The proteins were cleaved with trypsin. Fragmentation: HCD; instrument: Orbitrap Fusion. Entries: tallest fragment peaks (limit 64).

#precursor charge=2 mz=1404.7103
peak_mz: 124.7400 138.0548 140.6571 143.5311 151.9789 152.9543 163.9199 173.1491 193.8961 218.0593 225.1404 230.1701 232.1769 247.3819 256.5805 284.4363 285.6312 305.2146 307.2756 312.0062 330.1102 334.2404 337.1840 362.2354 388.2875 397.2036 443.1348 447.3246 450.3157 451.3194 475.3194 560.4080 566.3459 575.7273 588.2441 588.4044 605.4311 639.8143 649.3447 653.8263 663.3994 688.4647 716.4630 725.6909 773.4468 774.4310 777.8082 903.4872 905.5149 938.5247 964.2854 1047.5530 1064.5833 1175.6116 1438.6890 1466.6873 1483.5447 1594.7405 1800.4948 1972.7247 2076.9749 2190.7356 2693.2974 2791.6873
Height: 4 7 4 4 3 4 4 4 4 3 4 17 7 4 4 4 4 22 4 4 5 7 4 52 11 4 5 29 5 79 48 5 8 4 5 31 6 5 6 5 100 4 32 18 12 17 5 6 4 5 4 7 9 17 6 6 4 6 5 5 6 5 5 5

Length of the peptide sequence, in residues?
19 amino acid residues.

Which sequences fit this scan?
[TMTpro]-GILQGC[Carbamidomethyl]NQMC[Carbamidomethyl]AGYLFQPDK[TMTpro] [high, 99%]

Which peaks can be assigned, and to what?
y3 at 663.40, y1 at 451.32, b1 at 362.24, b2 at 475.32, b4 at 716.46, b3 at 588.40, a2 at 447.32, whole tag at 305.21, y4-NH3 at 774.43, b8 at 1175.61, y4-H2O at 773.45, y2 at 566.35, b7 at 1047.55, a1 at 334.24, a10 at 1438.69, b10 at 1466.69, b12 at 1594.74, a3 at 560.41, y5 at 938.52, a4 at 688.46, internal-GC[Carbamidomethyl] at 218.06